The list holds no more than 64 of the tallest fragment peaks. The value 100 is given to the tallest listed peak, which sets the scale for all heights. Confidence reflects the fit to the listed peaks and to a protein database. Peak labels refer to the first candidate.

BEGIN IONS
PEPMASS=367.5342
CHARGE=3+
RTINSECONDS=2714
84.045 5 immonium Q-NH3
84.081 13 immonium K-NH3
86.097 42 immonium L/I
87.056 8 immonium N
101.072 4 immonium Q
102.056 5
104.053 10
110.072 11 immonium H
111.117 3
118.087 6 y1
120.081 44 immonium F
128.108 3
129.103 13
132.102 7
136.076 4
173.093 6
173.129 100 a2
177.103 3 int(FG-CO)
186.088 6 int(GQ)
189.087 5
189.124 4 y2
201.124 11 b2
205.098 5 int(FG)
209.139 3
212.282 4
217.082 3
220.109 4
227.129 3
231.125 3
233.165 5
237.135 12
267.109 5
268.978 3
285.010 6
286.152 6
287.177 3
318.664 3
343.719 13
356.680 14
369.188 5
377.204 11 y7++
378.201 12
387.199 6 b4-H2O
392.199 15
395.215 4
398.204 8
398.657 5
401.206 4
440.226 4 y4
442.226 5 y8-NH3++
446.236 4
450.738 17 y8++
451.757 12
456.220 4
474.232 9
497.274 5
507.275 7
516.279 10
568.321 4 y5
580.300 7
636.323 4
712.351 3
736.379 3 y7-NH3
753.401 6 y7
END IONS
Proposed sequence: SLFGQKHNAV (99%)
Mods: none; Molecular formula: C49H77N15O14; Calculated monoisotopic mass: 1099.5774 Da; Share of listed intensity explained: 55%; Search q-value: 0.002; Source protein: Aminoacyl tRNA synthase complex-interacting multifunctional protein 2 (AIMP2, Q13155); Location: 219-228; Measured neutral mass: 1099.581 Da; Stretches of unproven order: S1-L2, G4-Q5, H7-N8

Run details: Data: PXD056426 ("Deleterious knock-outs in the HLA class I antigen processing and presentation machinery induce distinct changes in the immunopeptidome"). This sample is of Homo sapiens origin. Measurement was carried out with no protease digestion. The measurements used Q Exactive HF as the mass spectrometer and HCD for fragmentation.